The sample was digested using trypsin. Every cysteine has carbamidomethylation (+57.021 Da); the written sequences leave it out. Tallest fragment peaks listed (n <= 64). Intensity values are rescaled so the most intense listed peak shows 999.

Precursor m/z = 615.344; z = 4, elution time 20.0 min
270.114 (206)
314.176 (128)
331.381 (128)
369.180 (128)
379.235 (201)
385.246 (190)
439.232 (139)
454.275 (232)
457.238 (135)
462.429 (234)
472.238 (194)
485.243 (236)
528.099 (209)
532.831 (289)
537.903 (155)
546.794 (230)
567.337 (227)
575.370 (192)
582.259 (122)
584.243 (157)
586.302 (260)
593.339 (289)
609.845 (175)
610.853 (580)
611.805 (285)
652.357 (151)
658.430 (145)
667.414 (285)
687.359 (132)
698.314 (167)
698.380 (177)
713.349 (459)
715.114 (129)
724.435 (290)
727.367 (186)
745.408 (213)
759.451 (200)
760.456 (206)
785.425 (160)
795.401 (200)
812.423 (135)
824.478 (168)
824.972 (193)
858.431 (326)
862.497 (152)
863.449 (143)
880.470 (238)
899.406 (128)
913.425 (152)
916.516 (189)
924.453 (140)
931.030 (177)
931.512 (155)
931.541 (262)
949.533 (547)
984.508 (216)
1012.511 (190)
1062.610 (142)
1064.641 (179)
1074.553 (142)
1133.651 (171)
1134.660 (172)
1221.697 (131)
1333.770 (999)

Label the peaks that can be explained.
862.497 y8, 949.533 y9 +S, 1062.610 y10 +L, 1133.651 y11 +A, 567.337 y11(2+), 610.853 y12(2+) +S, 1333.770 y13 +I, 759.451 y15(2+) +AL, 931.030 y18(2+) +DVE, 485.243 b5, 713.349 b7 +ID, 812.423 b8 +V, 1012.511 b10 +EA, 658.430 y6-H2O, 931.512 y9-H2O, 795.401 b8-NH3, 984.508 a10, 385.246 internal ALIS, 1134.660 y11 isotope

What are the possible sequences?
IAQDGIDVEALISALSGETKTKAK
Estimated probability: 0.99

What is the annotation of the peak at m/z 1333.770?
The peak at m/z 1333.770 belongs to y13, i.e. the last 13 residues (ISALSGETKTKAK), charge 1+.